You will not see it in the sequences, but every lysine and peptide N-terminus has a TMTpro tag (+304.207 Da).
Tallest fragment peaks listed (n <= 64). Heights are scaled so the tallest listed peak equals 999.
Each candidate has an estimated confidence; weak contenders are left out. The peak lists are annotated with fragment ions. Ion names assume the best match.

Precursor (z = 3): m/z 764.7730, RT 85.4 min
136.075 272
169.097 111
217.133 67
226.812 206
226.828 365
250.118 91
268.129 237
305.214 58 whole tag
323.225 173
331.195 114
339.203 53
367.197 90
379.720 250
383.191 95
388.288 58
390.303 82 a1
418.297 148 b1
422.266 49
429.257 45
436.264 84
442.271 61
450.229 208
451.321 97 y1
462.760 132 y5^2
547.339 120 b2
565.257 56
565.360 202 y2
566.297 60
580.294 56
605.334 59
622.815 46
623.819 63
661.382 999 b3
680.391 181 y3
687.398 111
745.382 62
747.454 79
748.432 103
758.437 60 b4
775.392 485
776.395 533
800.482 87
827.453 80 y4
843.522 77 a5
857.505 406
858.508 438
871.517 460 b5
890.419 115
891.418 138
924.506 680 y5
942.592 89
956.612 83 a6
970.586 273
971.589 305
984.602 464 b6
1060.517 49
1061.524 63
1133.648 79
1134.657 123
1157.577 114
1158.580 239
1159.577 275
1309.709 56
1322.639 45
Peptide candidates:
  IENPLLPTSVPFDNK	99%
Modified residues: only the fixed ones
Theoretical neutral mass: 2291.3022 Da
Explained intensity: 35%
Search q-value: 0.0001
Protein: Solute-binding protein family 3/N-terminal domain-containing protein (Bd1343, Q6MNB6)
Residues: 248-262
Species: Bdellovibrio bacteriovorus
Order not fixed by the main ion series: P7-V10

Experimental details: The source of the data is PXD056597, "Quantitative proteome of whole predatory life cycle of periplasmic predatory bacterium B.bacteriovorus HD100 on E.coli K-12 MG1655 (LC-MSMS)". Taxonomy: Bdellovibrio bacteriovorus HD100. Recorded for this sample: strain: HD100 and K-12 MG1655; material: cell pellet; genotype: wild type; medium: Ca/HEPES buffer. Cleaved with trypsin. Run on Orbitrap Fusion Lumos.